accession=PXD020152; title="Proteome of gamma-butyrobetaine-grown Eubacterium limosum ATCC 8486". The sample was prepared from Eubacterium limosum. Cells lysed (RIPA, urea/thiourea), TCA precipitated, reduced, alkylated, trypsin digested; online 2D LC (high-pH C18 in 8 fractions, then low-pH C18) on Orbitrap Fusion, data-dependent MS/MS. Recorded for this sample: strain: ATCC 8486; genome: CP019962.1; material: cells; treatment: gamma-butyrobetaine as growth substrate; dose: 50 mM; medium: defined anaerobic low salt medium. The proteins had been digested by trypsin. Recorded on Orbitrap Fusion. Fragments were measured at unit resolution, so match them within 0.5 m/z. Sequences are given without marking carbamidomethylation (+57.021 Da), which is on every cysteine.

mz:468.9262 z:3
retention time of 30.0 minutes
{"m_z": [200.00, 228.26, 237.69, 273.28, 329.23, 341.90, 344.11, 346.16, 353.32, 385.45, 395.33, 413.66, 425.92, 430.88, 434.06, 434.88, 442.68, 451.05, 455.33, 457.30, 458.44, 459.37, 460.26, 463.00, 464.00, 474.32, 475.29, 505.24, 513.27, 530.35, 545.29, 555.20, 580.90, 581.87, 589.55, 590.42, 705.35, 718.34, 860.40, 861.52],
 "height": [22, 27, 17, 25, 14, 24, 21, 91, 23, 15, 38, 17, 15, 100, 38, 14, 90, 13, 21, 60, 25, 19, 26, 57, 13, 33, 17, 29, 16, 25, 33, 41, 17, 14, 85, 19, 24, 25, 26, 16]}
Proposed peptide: NLTLIYAAAQGNR
Match confidence: very strong
Elemental formula: C61H101N19O19; Calculated monoisotopic mass: 1403.7521 Da; Precursor mass error: +3.3 ppm; Explained intensity: 60%
Fragment ions: 430.88 b8++ | 346.16 y3 | 589.55 y11++ | 457.30 b9-H2O++ or y4-NH3 | 463.00 parent-H2O+++ | 555.20 b5 | 395.33 b7++ | 545.29 y5 | 474.32 y4 | 228.26 b2 | 860.40 b8 | 273.28 y5++ | 718.34 b6 | 200.00 a2 | 344.11 y7++ | 237.69 y4++ | 861.52 b8 13C | 425.92 y8++ | 329.23 b3